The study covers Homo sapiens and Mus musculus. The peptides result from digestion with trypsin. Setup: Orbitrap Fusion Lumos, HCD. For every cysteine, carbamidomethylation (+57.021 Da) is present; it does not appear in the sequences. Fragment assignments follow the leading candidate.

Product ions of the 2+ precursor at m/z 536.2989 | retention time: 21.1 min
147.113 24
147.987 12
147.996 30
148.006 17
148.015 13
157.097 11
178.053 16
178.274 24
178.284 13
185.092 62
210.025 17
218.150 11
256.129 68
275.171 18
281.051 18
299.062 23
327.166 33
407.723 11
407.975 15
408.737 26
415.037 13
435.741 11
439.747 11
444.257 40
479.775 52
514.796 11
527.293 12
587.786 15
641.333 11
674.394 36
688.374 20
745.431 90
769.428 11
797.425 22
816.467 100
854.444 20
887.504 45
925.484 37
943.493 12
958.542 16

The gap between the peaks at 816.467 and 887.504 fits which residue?
The gap comes to 71.037. The residue that fits is alanine (A), residue mass 71.037.

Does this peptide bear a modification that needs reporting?
Modified: yes (acetylation on the N-terminus).

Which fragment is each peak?
m/z 147.113: y1 +K
m/z 218.150: y2 +A
m/z 275.171: y3 +G
m/z 674.394: y7
m/z 745.431: y8 +A
m/z 816.467: y9 +A
m/z 408.737: y9^2
m/z 887.504: y10 +A
m/z 444.257: y10^2
m/z 958.542: y11 +A
m/z 479.775: y11^2
m/z 185.092: b2 +(ac)-AA
m/z 256.129: b3 +A
m/z 327.166: b4 +A
m/z 641.333: b7 +ASR
m/z 797.425: b9 +GV
m/z 854.444: b10 +G
m/z 925.484: b11 +A
m/z 435.741: y10-NH3^2
m/z 157.097: a2
m/z 769.428: a9
m/z 527.293: prec-H2O^2

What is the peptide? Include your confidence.
(ac)-AAAAASRGVGAK [99%]

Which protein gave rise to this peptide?
NADH dehydrogenase [ubiquinone] 1 alpha subcomplex subunit 2 (NDUFA2, O43678, Homo sapiens), residues 2 to 13.

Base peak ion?
The peak at m/z 816.467 comes from y9, that is, the last 9 residues (AASRGVGAK), charge 1+.

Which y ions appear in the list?
y1, y2, y3, y7, y8, y9, y10 and y11.

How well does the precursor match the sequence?
Theoretical m/z 536.2989; mass error 0.0 ppm.